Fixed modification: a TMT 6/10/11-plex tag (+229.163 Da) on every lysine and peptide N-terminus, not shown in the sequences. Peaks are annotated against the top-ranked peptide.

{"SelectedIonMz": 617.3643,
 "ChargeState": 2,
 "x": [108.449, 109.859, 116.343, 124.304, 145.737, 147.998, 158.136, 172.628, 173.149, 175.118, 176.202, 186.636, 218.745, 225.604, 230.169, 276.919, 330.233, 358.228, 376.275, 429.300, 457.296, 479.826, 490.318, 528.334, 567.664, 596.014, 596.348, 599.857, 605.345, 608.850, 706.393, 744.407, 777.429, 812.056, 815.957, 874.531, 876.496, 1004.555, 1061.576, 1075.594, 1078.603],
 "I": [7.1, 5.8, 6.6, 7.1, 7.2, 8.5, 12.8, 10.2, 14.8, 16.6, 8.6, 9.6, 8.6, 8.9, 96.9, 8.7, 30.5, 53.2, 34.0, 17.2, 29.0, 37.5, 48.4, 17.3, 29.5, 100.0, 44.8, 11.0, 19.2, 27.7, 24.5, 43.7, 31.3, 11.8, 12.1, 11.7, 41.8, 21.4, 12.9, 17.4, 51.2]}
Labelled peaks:
* 376.275 = y1
* 490.318 = y2
* 605.345 = y3
* 706.393 = y4
* 777.429 = y5
* 876.496 = y6
* 358.228 = b1
* 457.296 = b2
* 528.334 = b3
* 744.407 = b5
* 330.233 = a1
* 429.300 = a2
* 608.850 = prec-NH3²⁺
* 230.169 = intact tag
Matches:
#1 QVATDNK (secure, 99%)
Mass error: +0.8 ppm
Intensity explained: 51%
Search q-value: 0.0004
Measured neutral mass: 1232.714 Da

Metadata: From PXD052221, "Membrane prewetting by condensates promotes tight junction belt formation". The sample material stems from Canis lupus familiaris. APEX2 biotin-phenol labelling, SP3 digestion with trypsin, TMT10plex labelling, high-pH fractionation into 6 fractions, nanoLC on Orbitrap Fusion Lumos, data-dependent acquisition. Sample conditions: strain: MDCK-II. Protein cleavage by trypsin. The peptides were measured on Orbitrap Fusion Lumos.